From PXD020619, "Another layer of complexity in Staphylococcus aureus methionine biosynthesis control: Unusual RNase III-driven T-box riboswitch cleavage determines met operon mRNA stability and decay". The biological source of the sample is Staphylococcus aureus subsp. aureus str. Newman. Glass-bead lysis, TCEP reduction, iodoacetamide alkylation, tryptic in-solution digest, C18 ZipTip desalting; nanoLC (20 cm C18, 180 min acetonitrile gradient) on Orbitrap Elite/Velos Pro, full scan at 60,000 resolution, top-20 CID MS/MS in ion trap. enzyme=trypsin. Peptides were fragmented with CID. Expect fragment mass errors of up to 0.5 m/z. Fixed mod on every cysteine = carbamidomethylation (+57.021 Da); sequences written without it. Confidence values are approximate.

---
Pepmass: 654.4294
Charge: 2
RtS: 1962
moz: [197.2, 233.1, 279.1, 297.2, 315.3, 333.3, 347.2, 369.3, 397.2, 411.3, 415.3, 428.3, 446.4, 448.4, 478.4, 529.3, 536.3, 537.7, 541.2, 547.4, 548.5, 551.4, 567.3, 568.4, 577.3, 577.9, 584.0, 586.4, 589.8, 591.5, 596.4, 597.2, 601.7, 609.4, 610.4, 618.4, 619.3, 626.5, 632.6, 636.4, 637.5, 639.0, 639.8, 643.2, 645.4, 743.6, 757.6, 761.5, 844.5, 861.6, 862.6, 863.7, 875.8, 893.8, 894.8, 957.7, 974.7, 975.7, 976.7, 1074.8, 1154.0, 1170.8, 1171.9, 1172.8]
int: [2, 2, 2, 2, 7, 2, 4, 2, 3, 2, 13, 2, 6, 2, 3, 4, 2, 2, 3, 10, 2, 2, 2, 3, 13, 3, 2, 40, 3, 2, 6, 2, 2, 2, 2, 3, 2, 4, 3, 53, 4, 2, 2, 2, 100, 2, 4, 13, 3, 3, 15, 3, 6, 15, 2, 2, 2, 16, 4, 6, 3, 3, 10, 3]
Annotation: y3 415.3, y4 551.4, y6 761.5, y7 862.6, y8 975.7, y9 1074.8, y10 1171.9, y10(2+) 586.4, b3 333.3, b4 446.4, b5 547.4, b7 757.6, b8 893.8, y3-H2O 397.2, y6-H2O 743.6, y7-H2O 844.5, b3-H2O 315.3, b4-H2O 428.3, b6-H2O 626.5, b8-H2O 875.8, b10(2+) or y10-H2O(2+) 577.3, p-H2O(2+) 645.4, b5 isotope 548.5, y7 isotope 863.7, b8 isotope 894.8, y8 isotope 976.7, y10 isotope 1172.8
ID: K[+8.0142]PVITPIK[+8.0142]PYK[+8.0142] (high, 99%)
Bond coverage: 7 of 10
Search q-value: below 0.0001
Protein's organism: Staphylococcus aureus